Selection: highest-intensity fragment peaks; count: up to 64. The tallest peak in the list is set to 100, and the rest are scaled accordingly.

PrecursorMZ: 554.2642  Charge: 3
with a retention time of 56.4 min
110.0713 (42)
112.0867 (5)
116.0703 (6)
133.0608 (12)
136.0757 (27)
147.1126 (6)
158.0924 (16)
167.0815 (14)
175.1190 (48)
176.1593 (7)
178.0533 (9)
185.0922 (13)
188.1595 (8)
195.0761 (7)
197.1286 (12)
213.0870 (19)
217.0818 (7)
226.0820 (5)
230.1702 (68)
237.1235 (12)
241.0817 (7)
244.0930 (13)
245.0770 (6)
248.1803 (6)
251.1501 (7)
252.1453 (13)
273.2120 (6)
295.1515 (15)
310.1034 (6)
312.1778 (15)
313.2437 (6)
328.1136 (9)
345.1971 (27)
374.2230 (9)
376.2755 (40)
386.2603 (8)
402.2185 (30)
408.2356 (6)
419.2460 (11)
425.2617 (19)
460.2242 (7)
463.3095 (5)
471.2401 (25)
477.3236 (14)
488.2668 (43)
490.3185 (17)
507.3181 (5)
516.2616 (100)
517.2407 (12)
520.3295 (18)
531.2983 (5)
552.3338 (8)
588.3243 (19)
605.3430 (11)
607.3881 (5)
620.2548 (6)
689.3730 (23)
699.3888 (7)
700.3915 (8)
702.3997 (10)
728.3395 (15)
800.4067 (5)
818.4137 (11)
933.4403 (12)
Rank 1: [+229.1629]-DGNPDN[+0.9840]ETYLHR (almost certain)
Modified residues: a TMT 6/10/11-plex tag on the N-terminus and deamidation on N6 | Chemical formula: C67[13C]4H106N19[15N]O26 | Theoretical neutral mass: 1659.7692 Da | Error: +1.0 ppm | Bonds covered: 10 of 11 | Order not fixed by the main ion series: P4-D5
Explained peaks: immonium H = 110.0713, immonium R-NH3 = 112.0867, immonium Y = 136.0757, y1-NH3 = 158.0924, y1 = 175.1190, internal-PD-CO = 185.0922, internal-PD = 213.0870, internal-N[+0.9840]E-CO = 217.0818, tag ion = 230.1702, internal-N[+0.9840]E = 245.0770, internal-LH = 251.1501, y2-NH3 = 295.1515, y2 = 312.1778, internal-PDN[+0.9840] = 328.1136, b1 = 345.1971, a2 = 374.2230, b2 = 402.2185, y3-NH3 = 408.2356, y3 = 425.2617, a3 = 488.2668, b3 = 516.2616, y4 = 588.3243, y5 = 689.3730, b5 = 728.3395, y6-H2O = 800.4067, y6 = 818.4137, y7 = 933.4403

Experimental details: The sample was taken from Homo sapiens. Recorded for this sample: strain: KKU-100; material: biliary tract cancer cells; extract: whole proteome. Protease used: trypsin. Instrument for these spectra: Q Exactive.